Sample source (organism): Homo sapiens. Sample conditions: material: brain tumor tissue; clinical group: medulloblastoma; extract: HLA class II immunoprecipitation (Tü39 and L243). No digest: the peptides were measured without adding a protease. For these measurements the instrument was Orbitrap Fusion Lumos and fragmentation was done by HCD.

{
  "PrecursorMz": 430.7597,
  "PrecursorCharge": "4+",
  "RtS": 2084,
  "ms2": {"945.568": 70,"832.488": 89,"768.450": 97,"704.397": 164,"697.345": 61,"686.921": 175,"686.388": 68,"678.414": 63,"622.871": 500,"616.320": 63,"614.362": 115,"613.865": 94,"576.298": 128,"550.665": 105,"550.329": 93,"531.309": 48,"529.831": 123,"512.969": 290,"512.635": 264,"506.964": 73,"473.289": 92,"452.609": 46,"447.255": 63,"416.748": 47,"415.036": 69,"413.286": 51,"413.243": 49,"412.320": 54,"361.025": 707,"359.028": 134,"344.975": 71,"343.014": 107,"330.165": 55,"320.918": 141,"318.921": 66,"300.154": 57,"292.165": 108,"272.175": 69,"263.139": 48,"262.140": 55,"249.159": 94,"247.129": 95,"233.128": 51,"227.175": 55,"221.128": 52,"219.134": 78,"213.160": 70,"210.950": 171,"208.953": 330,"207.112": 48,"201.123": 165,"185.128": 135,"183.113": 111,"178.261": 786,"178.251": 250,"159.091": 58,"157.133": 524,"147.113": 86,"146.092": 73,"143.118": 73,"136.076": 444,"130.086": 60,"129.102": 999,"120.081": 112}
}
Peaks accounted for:
- 147.113: y1
- 262.140: y2
- 447.255: y4
- 576.298: y5
- 704.397: y6
- 832.488: y7
- 416.748: y7++
- 945.568: y8
- 473.289: y8++
- 529.831: y9++
- 622.871: y10++
- 686.921: y11++
- 768.450: y12++
- 512.635: y12+++
- 550.329: y13+++
- 185.128: b2
- 129.102: y1-H2O
- 130.086: y1-NH3
- 686.388: y6-H2O
- 613.865: y10-H2O++
- 614.362: y10-NH3++
- 157.133: a2
- 136.076: imm Y
- 159.091: imm W
- 512.969: y12+++ M+1
- 550.665: y13+++ M+1
Possible peptides: {"ALYKWLLKKEGKDK": 0.99}
Elemental formula: C82H134N20O20 | Theoretical neutral mass: 1719.0083 Da | Precursor error: +0.8 ppm | Explained intensity: 51% | Protein: Nuclear receptor coactivator 4 (NCOA4, Q13772) | Protein's organism: Homo sapiens | Precursor neutral mass: 1719.010 Da | Stretches of unproven order: G11-K12